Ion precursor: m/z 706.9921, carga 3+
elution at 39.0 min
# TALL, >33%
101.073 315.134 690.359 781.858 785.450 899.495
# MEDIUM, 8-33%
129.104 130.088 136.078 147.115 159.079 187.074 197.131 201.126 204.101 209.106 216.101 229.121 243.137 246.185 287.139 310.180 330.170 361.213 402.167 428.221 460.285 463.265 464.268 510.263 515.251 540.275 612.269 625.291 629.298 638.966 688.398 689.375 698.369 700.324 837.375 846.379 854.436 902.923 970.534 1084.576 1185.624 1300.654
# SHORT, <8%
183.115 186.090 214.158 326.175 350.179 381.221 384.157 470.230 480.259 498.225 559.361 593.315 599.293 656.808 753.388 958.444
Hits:
* DAQIEYSDDDITKN(+0.98)EAYK (confident, 99%)
PTMs: deamidation on N14; Formula: C90H135N21O38; Intensity explained: 42%
Fragment ions: 147.115 = y1 | 310.180 = y2 | 381.221 = y3 | 510.263 = y4 | 625.291 = y5 | 753.388 = y6 | 854.436 = y7 | 599.293 = y10^2 | 656.808 = y11^2 | 700.324 = y12^2 | 781.858 = y13^2 | 846.379 = y14^2 | 902.923 = y15^2 | 187.074 = b2 | 315.134 = b3 | 428.221 = b4 | 129.104 = y1-18 | 130.088 = y1-17 | 837.375 = y14-18^2 | 958.444 = y16-17^2 | 159.079 = a2 | 287.139 = a3 | 330.170 = DIT internal | 101.073 = immonium Q | 136.078 = immonium Y

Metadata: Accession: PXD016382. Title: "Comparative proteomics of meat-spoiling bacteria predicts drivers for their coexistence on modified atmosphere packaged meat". Conditions of this sample: material: bacterial cells; medium: meat simulation medium; time: exponential growth phase. Proteolysis: trypsin. Acquisition: HCD on Q Exactive HF-X.